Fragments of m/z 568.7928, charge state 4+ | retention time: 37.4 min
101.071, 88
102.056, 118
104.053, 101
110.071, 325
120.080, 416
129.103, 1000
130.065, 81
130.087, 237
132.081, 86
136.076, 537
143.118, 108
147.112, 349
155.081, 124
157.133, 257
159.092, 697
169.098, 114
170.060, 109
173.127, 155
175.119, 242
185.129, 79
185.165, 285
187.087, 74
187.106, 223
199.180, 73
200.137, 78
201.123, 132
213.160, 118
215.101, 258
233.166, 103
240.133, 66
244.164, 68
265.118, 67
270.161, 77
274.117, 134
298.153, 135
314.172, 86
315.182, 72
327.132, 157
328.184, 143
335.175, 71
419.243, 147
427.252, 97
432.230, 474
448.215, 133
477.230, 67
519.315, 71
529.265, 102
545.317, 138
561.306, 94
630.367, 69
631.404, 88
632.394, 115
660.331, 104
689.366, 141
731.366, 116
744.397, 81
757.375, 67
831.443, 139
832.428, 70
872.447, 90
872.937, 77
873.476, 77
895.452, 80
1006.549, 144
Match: VDWKETAEAHVFKADLPGMK (fairly high, 90%)
Molecular formula: C103H158N26O30S
Calculated mass: 2271.1358 Da
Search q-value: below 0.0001
Neutral mass: 2271.142 Da
Residues the ladder does not order: V1-D2, W3-K4, E5-V11, F12-K13, G18-M19
Explained peaks:
m/z 147.11: y1
m/z 335.18: y3
m/z 432.23: y4
m/z 545.32: y5
m/z 660.33: y6
m/z 731.37: y7
m/z 1006.55: y9
m/z 872.45: y16++
m/z 215.10: b2
m/z 129.10: y1-H2O
m/z 130.09: y1-NH3
m/z 187.11: a2
m/z 102.06: imm(E)
m/z 104.05: imm(M)
m/z 110.07: imm(H)
m/z 120.08: imm(F)
m/z 159.09: imm(W)

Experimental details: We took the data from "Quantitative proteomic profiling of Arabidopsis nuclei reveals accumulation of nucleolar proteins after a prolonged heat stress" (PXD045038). Derived from Arabidopsis thaliana. Sample details: strain: Col-0; material: seedling nuclei; time: 15-day-old seedlings; medium: MS medium with 1% sucrose; extract: nuclear protein extract. Digested with trypsin. MS/MS acquired on Q Exactive Plus.